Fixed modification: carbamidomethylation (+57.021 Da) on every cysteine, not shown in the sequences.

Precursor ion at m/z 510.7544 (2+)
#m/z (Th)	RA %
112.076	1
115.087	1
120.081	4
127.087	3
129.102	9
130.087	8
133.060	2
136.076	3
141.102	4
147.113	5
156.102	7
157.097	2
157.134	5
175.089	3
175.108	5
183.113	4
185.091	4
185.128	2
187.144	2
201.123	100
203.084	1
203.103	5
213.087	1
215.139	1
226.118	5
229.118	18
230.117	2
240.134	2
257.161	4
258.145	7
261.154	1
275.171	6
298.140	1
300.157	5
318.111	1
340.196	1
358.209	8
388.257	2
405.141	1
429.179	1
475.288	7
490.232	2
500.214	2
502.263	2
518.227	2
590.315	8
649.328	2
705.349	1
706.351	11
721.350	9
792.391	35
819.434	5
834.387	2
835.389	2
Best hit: DIAMDSLQK
Confidence in the match: almost certain, 99%
Calculated monoisotopic mass: 1019.4957 Da
Mass error: -1.5 ppm
Source protein: galactinol--sucrose galactosyltransferase (LOC100840285, A0A2K2CH03)
Location: 410-418
Measured neutral mass: 1019.494 Da
Identified fragments:
y1-H2O+: 129.102
y1-NH3+: 130.087
y1+: 147.113
int IA-CO: 157.134
int AM-CO: 175.089
int IA: 185.128
a2+: 201.123
int AM: 203.084
b2+: 229.118
y2-H2O+: 257.161
y2-NH3+: 258.145
y2+: 275.171
b3+: 300.157
int AMD: 318.111
y3+: 388.257
int AMDS: 405.141
y4+: 475.288
y5+: 590.315
y6+: 721.350
y7+: 792.391

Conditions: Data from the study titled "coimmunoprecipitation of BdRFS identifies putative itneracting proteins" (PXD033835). Species: Brachypodium distachyon. For digestion, trypsin was used. Spectrometer: Q Exactive HF. Where isotope peaks gave a fragment's charge, it was converted to its singly charged m/z.